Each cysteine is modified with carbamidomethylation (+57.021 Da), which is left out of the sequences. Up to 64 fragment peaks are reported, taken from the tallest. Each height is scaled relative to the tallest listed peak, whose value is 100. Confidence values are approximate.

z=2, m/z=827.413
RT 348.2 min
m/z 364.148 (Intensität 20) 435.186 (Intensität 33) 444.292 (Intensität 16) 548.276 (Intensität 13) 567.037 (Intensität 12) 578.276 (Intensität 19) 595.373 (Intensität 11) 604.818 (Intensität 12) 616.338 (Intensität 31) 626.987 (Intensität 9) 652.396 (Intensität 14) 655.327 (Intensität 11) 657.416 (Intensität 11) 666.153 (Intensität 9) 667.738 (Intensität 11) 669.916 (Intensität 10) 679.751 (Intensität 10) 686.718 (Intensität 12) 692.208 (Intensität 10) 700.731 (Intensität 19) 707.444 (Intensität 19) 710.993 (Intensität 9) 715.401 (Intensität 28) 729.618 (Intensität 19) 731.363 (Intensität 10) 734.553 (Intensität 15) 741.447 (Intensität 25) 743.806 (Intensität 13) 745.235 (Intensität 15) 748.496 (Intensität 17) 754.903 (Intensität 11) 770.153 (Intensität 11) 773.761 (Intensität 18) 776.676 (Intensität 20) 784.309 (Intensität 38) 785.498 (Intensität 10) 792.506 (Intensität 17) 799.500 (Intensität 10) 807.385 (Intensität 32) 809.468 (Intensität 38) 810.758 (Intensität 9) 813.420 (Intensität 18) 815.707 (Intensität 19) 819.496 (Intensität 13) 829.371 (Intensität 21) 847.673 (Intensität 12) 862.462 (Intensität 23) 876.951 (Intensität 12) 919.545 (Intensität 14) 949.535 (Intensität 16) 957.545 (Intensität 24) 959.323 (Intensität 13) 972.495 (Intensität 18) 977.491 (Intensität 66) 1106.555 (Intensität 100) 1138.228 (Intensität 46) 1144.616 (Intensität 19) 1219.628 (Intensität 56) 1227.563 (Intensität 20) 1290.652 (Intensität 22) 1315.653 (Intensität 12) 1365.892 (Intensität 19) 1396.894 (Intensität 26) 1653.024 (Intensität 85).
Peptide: [Acetyl]-SSFALEDFVGDGVLR, confident
Elemental formula: C74H112N18O25; Explained intensity: 30%; Bonds covered: 8 of 14; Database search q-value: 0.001; From protein: Peroxiredoxin-like 2A (LOC112282170, A0A2K1KJG9); Taxon: Physcomitrium patens; Precursor neutral mass: 1652.811 Da; Order not shown by the fragments: S1-F3, G10-D11, G12-R15
Peak identities:
- 1106.555: y10
- 977.491: y9
- 1219.628: y11
- 435.186: b4
- 616.338: y6
- 715.401: y7
- 862.462: y8
- 1290.652: y12
- 364.148: b3
- 444.292: y4
- 548.276: b5

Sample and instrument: Source organism: Physcomitrium patens. The protease used was trypsin. The spectra were recorded on LTQ Orbitrap Velos.